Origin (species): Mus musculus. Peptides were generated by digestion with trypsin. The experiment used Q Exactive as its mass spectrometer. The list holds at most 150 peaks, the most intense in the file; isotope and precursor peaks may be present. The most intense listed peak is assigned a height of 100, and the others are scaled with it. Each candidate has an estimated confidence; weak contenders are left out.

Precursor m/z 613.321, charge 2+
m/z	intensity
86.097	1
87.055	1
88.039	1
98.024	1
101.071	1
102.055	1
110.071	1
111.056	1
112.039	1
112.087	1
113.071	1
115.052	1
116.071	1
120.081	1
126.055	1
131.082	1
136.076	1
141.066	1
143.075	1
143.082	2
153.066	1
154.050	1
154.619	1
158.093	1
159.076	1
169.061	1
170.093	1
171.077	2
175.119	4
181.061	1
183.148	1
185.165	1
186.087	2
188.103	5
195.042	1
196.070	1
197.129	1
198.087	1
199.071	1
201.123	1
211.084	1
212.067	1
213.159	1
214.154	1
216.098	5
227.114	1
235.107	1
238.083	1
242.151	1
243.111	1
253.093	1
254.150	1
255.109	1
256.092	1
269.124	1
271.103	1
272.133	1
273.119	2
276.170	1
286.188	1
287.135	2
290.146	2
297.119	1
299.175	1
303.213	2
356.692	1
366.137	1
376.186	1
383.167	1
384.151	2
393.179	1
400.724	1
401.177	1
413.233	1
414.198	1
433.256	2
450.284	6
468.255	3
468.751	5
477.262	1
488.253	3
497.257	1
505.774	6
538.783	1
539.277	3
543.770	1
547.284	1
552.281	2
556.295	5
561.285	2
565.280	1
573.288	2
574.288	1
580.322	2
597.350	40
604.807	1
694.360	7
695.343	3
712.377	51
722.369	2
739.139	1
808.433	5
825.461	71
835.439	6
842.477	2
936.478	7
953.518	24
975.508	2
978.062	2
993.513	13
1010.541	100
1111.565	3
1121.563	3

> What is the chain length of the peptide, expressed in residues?
Length: 10 residues.

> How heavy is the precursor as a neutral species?
M = (m/z − 1.00728) × 2 = 1224.627 Da.

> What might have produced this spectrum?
{"NTGQLDFFKR": "secure"}

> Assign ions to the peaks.
86.10 (imm(L/I)), 87.06 (a1), 88.04 (imm(D)), 101.07 (imm(Q)), 112.09 (imm(R-NH3)), 120.08 (imm(F)), 131.08 (TG-CO internal), 141.07 (TG-H2O internal), 158.09 (y1-NH3), 159.08 (TG internal), 175.12 (y1), 186.09 (GQ internal), 188.10 (a2), 198.09 (b2-H2O), 199.07 (b2-NH3), 214.15 (QL-CO internal), 216.10 (b2), 242.15 (QL internal), 255.11 (b3-H2O), 256.09 (b3-NH3), 269.12 (TGQ-H2O internal), 273.12 (b3), 276.17 (FK internal), 286.19 (y2-NH3), 287.14 (TGQ internal), 303.21 (y2), 356.69 (y5++), 376.19 (LDF internal), 383.17 (b4-H2O), 384.15 (b4-NH3), 401.18 (b4), 413.23 (y6++), 414.20 (GQLD internal), 433.26 (y3-NH3), 450.28 (y3), 468.26 (y7-H2O++), 468.75 (y7-NH3++), 477.26 (y7++), 497.26 (y8-NH3++), 505.77 (y8++), 556.30 (y9++), 580.32 (y4-NH3), 597.35 (y4), 604.81 (prec-NH3++), 694.36 (y5-H2O), 712.38 (y5), 808.43 (y6-NH3), 825.46 (y6), 953.52 (y7), 993.51 (y8-NH3), 1010.54 (y8)